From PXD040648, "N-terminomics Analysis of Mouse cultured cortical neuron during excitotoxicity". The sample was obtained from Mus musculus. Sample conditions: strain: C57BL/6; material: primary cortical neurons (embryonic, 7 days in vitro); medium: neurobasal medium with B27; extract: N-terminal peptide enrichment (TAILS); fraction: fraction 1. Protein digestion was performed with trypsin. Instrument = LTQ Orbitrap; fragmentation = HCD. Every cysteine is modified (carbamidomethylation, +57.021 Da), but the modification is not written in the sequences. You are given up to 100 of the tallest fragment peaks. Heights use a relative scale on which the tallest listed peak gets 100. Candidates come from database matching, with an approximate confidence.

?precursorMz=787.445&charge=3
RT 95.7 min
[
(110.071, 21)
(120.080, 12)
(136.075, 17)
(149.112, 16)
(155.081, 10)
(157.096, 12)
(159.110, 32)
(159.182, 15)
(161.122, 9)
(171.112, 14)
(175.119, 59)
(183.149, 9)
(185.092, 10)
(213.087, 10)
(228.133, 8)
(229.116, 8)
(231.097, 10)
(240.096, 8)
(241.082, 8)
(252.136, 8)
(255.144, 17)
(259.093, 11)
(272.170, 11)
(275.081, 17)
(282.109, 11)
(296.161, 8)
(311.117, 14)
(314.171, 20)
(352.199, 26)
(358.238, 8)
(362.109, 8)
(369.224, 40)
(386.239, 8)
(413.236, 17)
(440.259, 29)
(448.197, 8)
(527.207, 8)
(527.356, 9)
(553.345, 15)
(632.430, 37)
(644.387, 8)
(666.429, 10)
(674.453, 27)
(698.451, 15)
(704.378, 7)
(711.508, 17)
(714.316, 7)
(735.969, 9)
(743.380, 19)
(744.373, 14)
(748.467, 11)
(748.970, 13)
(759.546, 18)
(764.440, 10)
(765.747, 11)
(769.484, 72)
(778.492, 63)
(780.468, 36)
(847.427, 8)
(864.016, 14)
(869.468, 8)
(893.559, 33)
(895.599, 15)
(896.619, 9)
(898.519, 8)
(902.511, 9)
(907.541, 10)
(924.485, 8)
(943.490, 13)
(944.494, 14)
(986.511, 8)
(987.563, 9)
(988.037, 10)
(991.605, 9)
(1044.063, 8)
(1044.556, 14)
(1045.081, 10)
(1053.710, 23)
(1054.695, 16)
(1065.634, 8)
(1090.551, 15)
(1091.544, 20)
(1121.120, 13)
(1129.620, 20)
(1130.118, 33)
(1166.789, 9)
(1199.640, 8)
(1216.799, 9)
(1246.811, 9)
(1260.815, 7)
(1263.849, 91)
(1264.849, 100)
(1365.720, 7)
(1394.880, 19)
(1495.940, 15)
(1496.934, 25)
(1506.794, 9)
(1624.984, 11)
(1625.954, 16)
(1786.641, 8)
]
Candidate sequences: {"[+32.0564]-AGLNCSTETMPIK[+32.0564]INLIAPPR": "probable"}
Mods: a deuterated dimethyl label on the N-terminus and a deuterated dimethyl label on K13 | Molecular formula: C103H170[2H]8N28O30S2 | Matched intensity: 44% | Bond coverage: 16 of 20 | Protein: Eukaryotic translation initiation factor 2 subunit 1 (Eif2s1, Q6ZWX6) | Species: Mus musculus
Ions assigned: {"161.122": "b2", "175.119": "y1", "255.144": "y2-NH3", "272.170": "y2", "352.199": "y3-NH3", "362.109": "internal NCS", "369.224": "y3", "440.259": "y4", "527.356": "y9^2", "553.345": "y5", "632.430": "y11^2", "666.429": "y6", "711.508": "internal PIK[+32.0564]INL", "748.467": "y13^2", "748.970": "y13^2 iso1", "780.468": "y7", "893.559": "y8", "898.519": "y16-NH3^2", "987.563": "b18-H2O^2", "988.037": "b18-NH3^2", "1044.063": "y18^2", "1044.556": "y18^2 iso1", "1045.081": "b19^2", "1053.710": "y9", "1166.789": "y10", "1246.811": "y11-NH3", "1263.849": "y11", "1264.849": "y11 iso1", "1394.880": "y12", "1495.940": "y13", "1496.934": "y13 iso1", "1624.984": "y14"}